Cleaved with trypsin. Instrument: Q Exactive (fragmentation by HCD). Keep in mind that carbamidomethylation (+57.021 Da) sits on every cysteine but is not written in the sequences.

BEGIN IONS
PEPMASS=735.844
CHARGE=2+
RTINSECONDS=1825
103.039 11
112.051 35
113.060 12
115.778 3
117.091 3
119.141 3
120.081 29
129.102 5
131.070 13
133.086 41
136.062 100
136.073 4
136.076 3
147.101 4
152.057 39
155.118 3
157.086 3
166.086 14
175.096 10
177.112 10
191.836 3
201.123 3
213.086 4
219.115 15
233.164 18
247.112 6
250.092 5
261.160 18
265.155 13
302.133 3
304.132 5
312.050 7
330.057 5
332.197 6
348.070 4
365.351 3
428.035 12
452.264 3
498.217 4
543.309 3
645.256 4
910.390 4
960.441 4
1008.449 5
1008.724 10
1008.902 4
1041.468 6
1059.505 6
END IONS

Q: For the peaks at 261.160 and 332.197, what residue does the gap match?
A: Measured gap 71.037 versus residue mass 71.037: a match to alanine (A).

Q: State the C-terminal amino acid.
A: Phenylalanine, written F.

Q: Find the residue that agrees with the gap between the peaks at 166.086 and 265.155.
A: A gap of 99.069 fits valine (V), residue mass 99.068.

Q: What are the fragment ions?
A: 166.086 (y1 +F), 265.155 (y2 +V), 261.160 (b2 +LF), 332.197 (b3 +A), 1059.505 (b10), 233.164 (a2), 302.133 (int(AET)), 304.132 (int(GVM[Oxidation])), 498.217 (int(PDEGV)), 645.256 (int(PDEGVM[Oxidation])), 120.081 (immonium F)

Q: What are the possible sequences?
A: LFAETPDEGVM[Oxidation]VF - 0.99

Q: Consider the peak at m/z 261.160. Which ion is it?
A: m/z 261.160 = b2; the first 2 residues (LF), charge 1+.